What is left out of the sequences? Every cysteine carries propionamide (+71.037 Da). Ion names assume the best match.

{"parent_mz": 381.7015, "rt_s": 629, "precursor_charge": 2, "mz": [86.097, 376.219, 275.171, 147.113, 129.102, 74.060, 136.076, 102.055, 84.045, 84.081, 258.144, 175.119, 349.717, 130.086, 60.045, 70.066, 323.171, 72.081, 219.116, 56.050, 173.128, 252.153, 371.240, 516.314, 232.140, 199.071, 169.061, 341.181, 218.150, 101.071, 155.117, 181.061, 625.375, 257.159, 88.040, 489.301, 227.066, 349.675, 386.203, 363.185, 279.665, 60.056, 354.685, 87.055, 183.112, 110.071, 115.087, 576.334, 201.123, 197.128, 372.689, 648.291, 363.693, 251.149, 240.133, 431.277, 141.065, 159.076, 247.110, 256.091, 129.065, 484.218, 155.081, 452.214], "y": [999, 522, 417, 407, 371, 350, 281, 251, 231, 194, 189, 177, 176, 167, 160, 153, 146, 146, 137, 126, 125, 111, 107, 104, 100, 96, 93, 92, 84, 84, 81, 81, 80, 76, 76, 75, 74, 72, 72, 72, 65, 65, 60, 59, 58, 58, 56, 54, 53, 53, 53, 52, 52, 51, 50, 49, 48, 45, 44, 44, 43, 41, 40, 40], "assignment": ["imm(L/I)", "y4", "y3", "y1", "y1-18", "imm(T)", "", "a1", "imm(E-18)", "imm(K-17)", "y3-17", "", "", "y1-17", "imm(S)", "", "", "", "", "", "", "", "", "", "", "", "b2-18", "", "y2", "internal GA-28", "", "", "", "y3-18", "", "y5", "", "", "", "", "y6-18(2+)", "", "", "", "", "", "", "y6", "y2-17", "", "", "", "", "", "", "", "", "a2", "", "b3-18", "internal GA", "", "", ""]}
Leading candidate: EGSLTGAK (0.99)
PTMs: none
Chemical formula: C31H55N9O13
Mass error: -4.6 ppm
Bonds covered: 6 of 7
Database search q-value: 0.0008
Protein: Brefeldin A-inhibited guanine nucleotide-exchange protein 1 (ARFGEF1, O46382)
Location: 1077-1084
Protein's organism: Bos taurus
Order not shown by the fragments: E1-G2

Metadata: Material from Bos taurus was analysed. Conditions of this sample: strain: German Holstein; material: kidney cortex and medulla; medium: total mixed ration, 15% crude protein. Peptides were generated by digestion with trypsin. The mass spectrometer was Q Exactive HF.